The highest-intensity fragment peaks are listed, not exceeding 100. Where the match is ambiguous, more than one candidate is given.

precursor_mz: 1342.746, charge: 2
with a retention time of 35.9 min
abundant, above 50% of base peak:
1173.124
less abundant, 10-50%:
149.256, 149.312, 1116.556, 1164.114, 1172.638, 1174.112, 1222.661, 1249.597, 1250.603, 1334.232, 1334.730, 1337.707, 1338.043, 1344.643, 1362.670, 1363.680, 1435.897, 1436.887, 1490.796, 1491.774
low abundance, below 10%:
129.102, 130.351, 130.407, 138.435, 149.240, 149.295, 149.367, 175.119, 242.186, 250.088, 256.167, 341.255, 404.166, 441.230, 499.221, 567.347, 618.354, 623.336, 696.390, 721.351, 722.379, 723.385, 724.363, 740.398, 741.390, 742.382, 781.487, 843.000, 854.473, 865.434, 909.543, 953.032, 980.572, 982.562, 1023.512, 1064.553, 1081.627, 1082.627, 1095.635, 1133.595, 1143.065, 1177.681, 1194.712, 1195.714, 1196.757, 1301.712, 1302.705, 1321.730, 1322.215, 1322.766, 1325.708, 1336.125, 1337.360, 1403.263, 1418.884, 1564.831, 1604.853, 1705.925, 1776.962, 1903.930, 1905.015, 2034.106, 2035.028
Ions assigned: y1 (175.119), y5 (623.336), y7 (865.434), y9 (1023.512), y11 (1249.597), y12 (1362.670), y13 (1490.796), y22(2+) (1172.638), b2 (242.186), b3 (341.255), b7 (781.487), b9 (909.543), b10 (980.572), b11 (1081.627), b12 (1194.712), b14 (1435.897), y20-H2O(2+) (1064.553), y22-NH3(2+) (1164.114), b12-NH3 (1177.681), b14-NH3 (1418.884), precursor-NH3(2+) (1334.232), b12 isotope (1195.714), y11 isotope (1250.603), precursor-NH3(2+) isotope (1334.730), y12 isotope (1363.680)
Candidate: LKVPTLEGAATIKLPEGTQNGMIFR [very strong, 99%]
Modified residues: none | Explained intensity: 40% | Bonds covered: 13 of 24 | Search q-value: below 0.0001 | Protein: Chaperone protein DnaJ (dnaJ, B2UL09) | Residues: 294-318 | Species: Akkermansia muciniphila | Observed mass: 2683.477 Da

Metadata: Biological source: Akkermansia muciniphila ATCC BAA-835. Conditions of this sample: strain: MucT (ATCC BAA-835); material: cells; medium: basal medium; treatment: vehicle control; time: 12 h. The protease used was trypsin. Measured on Orbitrap Exploris 480 (HCD).